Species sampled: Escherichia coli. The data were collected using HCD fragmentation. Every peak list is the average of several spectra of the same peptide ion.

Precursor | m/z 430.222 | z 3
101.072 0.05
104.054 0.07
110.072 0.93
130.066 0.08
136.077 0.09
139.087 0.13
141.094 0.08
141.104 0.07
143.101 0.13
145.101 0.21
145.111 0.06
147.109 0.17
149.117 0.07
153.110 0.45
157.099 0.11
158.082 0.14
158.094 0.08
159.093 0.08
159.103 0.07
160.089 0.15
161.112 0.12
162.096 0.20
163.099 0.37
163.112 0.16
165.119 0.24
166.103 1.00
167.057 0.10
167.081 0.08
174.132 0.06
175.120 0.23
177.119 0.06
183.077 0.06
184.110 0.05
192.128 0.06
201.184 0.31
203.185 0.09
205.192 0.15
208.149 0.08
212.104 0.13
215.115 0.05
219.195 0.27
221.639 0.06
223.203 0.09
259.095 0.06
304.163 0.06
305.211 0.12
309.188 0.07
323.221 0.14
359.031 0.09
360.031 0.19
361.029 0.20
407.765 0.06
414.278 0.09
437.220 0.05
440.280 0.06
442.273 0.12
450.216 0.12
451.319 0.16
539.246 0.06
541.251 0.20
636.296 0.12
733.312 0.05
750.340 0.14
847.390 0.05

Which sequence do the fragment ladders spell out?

Precursor neutral mass is 1287.644 Da (m/z 430.222, charge state 3+).

Stepping through the y ions from the C-terminus, beginning from water plus a proton (19.018):
y1 175.120: +156.102 = R
y(n) 450.216: +275.096 = perhaps M(+15.99) + Q (order unknown)
y(n) 636.296: +186.080 = W
y(n) 750.340: +114.044 = N
y(n) 847.390: +97.050 = P
What remains between the final y ion and the whole peptide (MH+)? 441.26 = H with the terminal +304.21

What the steps support is [iTRAQ8plex]-HPNW<gap 275.096>R; they leave the rest open.

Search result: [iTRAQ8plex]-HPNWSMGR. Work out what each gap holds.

Gap 275.096 -> SMG (275.094)
Its calculated mass is 1287.645 Da, and the precursor gives 1287.644.

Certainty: 0.99
Labelled peaks: 104.054 (imm(M)) | 110.072 (imm(H)) | 158.094 (y1-NH3) | 159.093 (imm(W)) | 175.120 (y1) | 215.115 (y2-NH3) | 221.639 (b1(2+)) | 305.211 (tag ion) | 414.278 (a1) | 442.273 (b1) | 450.216 (y4) | 636.296 (y5) | 733.312 (y6-NH3) | 750.340 (y6) | 847.390 (y7)